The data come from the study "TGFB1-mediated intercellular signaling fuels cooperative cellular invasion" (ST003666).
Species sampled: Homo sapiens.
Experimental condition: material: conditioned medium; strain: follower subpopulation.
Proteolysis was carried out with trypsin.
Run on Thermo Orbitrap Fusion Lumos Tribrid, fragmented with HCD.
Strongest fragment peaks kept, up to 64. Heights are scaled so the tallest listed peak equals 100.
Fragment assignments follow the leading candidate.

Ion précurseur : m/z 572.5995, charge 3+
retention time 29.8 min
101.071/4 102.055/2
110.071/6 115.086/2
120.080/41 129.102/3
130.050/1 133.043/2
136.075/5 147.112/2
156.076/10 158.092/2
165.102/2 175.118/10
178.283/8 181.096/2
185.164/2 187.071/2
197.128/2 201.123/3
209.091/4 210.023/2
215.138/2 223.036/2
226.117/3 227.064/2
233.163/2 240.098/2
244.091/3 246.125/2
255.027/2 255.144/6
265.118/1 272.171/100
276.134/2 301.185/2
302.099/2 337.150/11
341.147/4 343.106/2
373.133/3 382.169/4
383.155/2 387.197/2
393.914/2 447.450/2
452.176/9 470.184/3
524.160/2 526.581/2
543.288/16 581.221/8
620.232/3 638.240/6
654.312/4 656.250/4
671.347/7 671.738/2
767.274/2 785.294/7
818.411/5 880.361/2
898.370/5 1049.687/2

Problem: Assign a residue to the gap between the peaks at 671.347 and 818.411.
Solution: Observed difference: 147.064. Matching residue: phenylalanine (F). Residue mass: 147.068.

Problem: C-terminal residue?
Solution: Arginine (R)

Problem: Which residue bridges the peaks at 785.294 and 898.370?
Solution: gap=113.076; residue=leucine or isoleucine (L/I); residue mass=113.084

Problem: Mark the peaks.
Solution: 101.071 immonium Q; 102.055 a1+; 120.080 immonium F; 158.092 y1-NH3+; 175.118 y1+; 187.071 EG internal; 209.091 b2-H2O+; 226.117 PQ internal; 244.091 QD internal; 255.144 y2-NH3+; 272.171 y2+; 276.134 FQ internal; 302.099 DEG internal; 337.150 b3-H2O+; 341.147 PQD internal; 373.133 QDE internal; 387.197 y3+; 452.176 b4-H2O+; 470.184 b4+; 543.288 y5+; 581.221 b5-H2O+; 638.240 b6-H2O+; 654.312 y6-NH3+; 656.250 b6+; 671.347 y6+; 767.274 b7-H2O+; 785.294 b7+; 818.411 y7+; 880.361 b8-H2O+; 898.370 b8+

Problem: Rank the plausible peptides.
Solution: EPQDEGELFQGVDPR
Reliability: 99%